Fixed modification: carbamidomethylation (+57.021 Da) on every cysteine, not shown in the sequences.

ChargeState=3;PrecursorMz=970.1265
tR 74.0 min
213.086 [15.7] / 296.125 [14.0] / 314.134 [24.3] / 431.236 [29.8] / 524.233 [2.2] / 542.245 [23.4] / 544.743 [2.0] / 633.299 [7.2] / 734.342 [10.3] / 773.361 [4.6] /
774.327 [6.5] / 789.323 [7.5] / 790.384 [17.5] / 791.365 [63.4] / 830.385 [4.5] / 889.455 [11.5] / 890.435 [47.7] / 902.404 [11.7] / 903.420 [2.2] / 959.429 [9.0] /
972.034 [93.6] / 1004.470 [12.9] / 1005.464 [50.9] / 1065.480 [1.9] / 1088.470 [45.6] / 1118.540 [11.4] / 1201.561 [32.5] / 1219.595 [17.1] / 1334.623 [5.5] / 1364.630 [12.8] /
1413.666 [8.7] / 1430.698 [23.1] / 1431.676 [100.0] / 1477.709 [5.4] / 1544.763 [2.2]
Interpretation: DALKSGEEEELYLPDTIDVGTSN(+0.98)QQR - 0.90
PTMs: deamidation on N23; Molecular formula: C122H194N32O50; Error: -1.5 ppm; Explained intensity: 75%; Bond coverage: 15 of 25; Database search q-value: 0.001; Taxon: Arabidopsis thaliana; Order not shown by the fragments: D1-E8, S22-N23, Q24-R26
Interpreted peaks:
1431.68	y13+
791.37	y7+
1005.46	y9+
890.44	y8+
1088.47	b10+
1201.56	b11+
431.24	y3+
314.13	int. PDT
542.25	int. PDTID
1219.60	y11+
213.09	int. PD
296.13	int. PDT-H2O
1364.63	b12+
1118.54	y10+
734.34	y6+
959.43	b9+
1413.67	y13-H2O+
633.30	y5+
774.33	y7-NH3+
1334.62	y12+
1477.71	b13+
773.36	y7-H2O+
830.39	b8+
1544.76	y14+
544.74	b10++

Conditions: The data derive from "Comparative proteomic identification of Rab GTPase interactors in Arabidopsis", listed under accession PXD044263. The sample originates from Arabidopsis thaliana. The study sought candidate interactors of post-Golgi Rab GTPases in Arabidopsis roots. GFP-tagged RAB-A5c, RAB-A2a and RAB-G3f were pulled down with anti-GFP beads from crosslinked microsomes, with untagged wild-type Col-0 plants as control, about three replicates per line. Interactor lists were ranked by comparing the proteomes. Sample conditions: strain: Col-0; material: roots; treatment: naphthyl acetic acid; dose: 5 µM; time: 3 days after treatment (17 days growth); medium: 0.3x Murashige and Skoog, 1% sucrose, liquid; extract: anti-GFP co-immunoprecipitation of crosslinked microsomes. Proteins were cut into peptides with trypsin. Instrument of acquisition: Q Exactive.